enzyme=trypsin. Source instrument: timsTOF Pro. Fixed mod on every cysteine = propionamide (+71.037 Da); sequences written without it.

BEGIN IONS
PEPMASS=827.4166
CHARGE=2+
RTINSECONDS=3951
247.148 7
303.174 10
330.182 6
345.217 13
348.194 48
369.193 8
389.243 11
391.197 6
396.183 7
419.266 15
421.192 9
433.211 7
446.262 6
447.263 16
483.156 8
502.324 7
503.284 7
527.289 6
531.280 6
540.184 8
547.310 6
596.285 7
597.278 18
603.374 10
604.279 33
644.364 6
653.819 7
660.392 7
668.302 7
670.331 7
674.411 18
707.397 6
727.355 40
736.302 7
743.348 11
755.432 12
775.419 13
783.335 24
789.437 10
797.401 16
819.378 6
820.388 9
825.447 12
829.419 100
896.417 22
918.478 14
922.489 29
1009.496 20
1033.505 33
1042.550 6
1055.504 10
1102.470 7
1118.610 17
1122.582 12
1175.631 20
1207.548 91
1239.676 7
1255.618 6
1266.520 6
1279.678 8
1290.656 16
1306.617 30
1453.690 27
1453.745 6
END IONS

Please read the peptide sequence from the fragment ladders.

The precursor ion at m/z 827.4166 carries charge 2+, so its neutral mass is 1652.819 Da.

y series, read from the C-terminus, beginning at water plus a proton (19.018):
y 389.243: +370.225 = a gap (residues unknown)
y 502.324: +113.081 = L/I
y 603.374: +101.050 = T
y 674.411: +71.037 = A
y 789.437: +115.026 = D
y 918.478: +129.041 = E
y 1033.505: +115.027 = D
y 1207.548: +174.043 = C(+71.04)
y 1306.617: +99.069 = V
y 1453.690: +147.073 = F
The last y ion falls 200.14 short of MH+, which corresponds to possibly L/I + S, or T + V (order not shown)

b fragments, read from the N-terminus, starting with one proton (1.007):
b 348.194: +347.187 = a gap (residues unknown)
b 447.263: +99.069 = V

Combined: <200.14>FVCDEDATL<370.225>. These steps give only the mass of each gap. L = Leu or Ile.

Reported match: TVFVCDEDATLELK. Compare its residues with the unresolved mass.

200.14 Da is TV, whose residues add up to 200.116.
370.225 Da is ELK, whose residues add up to 370.222.
The whole peptide comes to 1652.797 Da, against 1652.819 measured.

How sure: 99%
Peak annotations: 330.182 b3-H2O | 348.194 b3 | 389.243 y3 | 419.266 a4 | 421.192 int(FVC) | 447.263 b4 | 502.324 y4 | 603.374 y5 | 604.279 y10++ | 653.819 y11++ | 674.411 y6 | 727.355 y12++ | 789.437 y7 | 918.478 y8 | 1033.505 y9 | 1207.548 y10 | 1306.617 y11 | 1453.690 y12